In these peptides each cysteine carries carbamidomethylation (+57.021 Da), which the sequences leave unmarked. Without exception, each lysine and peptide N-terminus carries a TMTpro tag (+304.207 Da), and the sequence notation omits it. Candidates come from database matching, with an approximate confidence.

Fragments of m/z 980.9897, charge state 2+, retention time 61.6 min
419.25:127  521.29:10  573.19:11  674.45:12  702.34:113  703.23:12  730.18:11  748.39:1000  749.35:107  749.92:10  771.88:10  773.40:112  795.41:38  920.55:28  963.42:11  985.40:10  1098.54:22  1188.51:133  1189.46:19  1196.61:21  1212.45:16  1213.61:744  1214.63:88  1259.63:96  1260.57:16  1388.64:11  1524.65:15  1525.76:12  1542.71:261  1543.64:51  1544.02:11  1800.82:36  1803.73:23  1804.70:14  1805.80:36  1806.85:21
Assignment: NPGEAPDLDPSQGFGR (prob. 0.99)
Mods: only the fixed ones
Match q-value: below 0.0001
Source protein: ATP-dependent Clp protease ATP-binding subunit ClpA (KY5_6969c, A0A291QKD4)
Location: 87-102
Peak identities: b1 419.25, b4 702.34, b4 M+1 703.23, y7 748.39, y7 M+1 749.35, b5 773.40, b8 1098.54, y11 1188.51, y11 M+1 1189.46, b9-NH3 1196.61, b9 1213.61, b9 M+1 1214.63, y12 1259.63, y12 M+1 1260.57, y15-H2O 1524.65, y15 1542.71, y15 M+1 1543.64

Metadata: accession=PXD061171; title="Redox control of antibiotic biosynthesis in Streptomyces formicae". The sample was taken from Streptomyces formicae. Recorded for this sample: material: whole-cell biomass; medium: SFM agar; time: 5 days growth. Digested with trypsin. The measurements used Orbitrap Eclipse as the mass spectrometer and CID for fragmentation. Low-resolution MS/MS; allow 0.5 m/z on fragment masses.